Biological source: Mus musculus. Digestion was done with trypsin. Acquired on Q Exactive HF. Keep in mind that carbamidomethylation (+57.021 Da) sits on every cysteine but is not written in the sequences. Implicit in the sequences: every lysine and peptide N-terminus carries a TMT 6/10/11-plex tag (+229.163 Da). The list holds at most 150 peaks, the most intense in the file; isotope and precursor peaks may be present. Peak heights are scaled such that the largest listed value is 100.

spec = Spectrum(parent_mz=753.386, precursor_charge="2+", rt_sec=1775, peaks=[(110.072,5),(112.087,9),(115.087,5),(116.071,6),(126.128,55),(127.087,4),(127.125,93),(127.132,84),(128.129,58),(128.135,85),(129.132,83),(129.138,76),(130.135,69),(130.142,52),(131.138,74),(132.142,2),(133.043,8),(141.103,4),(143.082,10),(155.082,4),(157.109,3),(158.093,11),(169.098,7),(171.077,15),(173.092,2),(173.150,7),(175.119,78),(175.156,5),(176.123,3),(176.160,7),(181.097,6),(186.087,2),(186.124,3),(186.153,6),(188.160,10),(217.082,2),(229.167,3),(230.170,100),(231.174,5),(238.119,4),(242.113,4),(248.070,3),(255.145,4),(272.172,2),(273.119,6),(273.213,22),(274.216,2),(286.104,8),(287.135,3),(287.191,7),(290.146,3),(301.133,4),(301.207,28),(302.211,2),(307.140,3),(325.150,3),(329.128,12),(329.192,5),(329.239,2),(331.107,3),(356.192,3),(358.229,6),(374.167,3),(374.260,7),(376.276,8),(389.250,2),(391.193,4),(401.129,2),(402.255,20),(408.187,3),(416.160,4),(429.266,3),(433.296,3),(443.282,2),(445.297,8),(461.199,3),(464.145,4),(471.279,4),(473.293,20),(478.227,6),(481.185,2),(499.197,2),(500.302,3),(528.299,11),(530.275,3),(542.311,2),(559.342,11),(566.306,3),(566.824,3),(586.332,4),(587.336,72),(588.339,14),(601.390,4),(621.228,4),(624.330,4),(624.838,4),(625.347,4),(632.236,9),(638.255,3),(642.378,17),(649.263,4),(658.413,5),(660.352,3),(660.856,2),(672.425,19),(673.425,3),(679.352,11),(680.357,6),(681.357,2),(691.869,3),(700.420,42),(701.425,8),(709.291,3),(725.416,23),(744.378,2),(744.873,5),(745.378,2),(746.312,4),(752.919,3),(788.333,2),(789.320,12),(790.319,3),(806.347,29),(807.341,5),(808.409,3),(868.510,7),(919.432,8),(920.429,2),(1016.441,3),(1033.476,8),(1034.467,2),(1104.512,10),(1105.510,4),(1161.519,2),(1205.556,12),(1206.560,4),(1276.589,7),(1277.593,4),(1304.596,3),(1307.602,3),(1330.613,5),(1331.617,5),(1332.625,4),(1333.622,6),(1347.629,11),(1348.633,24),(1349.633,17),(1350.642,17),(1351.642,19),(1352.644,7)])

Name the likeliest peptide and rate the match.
{"ATANLPACSTDR": "99%"}

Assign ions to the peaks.
112.087 imm(R-NH3), 126.128 reporter ion, 127.125 reporter ion, 127.132 reporter ion, 128.129 reporter ion, 128.135 reporter ion, 129.132 reporter ion, 129.138 reporter ion, 130.135 reporter ion, 130.142 reporter ion, 131.138 reporter ion, 132.142 reporter ion isotope, 133.043 imm(C(cam)), 141.103 internal PA-CO, 155.082 internal TA-H2O, 157.109 y_1-H2O, 158.093 y_1-NH3, 169.098 internal PA, 173.092 internal TA, 175.119 y_1, 176.123 y_1 isotope, 186.087 internal AN, 217.082 internal TD, 230.170 whole tag, 231.174 whole tag isotope, 248.070 internal CS, 273.119 y_2-NH3, 273.213 a_1, 274.216 a_1 isotope, 287.135 internal TAN, 290.146 y_2, 301.207 b_1, 302.211 b_1 isotope, 329.128 internal PAC, 374.167 y_3-NH3, 374.260 a_2, 391.193 y_3, 402.255 b_2, 416.160 internal PACS, 445.297 a_3, 461.199 y_4-NH3, 464.145 internal CSTD, 473.293 b_3, 478.227 y_4, 559.342 a_4, 587.336 b_4, 588.339 b_4 isotope, 621.228 y_5-NH3, 632.236 internal PACSTD, 638.255 y_5, 672.425 a_5, 673.425 a_5 isotope, 700.420 b_5, 701.425 b_5 isotope, 709.291 y_6, 744.378 parent-H2O++, 744.873 parent-NH3++, 745.378 parent-NH3++ isotope, 788.333 y_7-H2O, 789.320 y_7-NH3, 790.319 y_7-NH3 isotope, 806.347 y_7, 868.510 b_7, 919.432 y_8, 920.429 y_8 isotope, 1016.441 y_9-NH3, 1033.476 y_9, 1104.512 y_10, 1105.510 y_10 isotope, 1205.556 y_11, 1206.560 y_11 isotope

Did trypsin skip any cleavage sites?
It has none.

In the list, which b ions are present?
b1, b2, b3, b4, b5 and b7.

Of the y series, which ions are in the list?
y1, y2, y3, y4, y5, y6, y7, y8, y9, y10 and y11.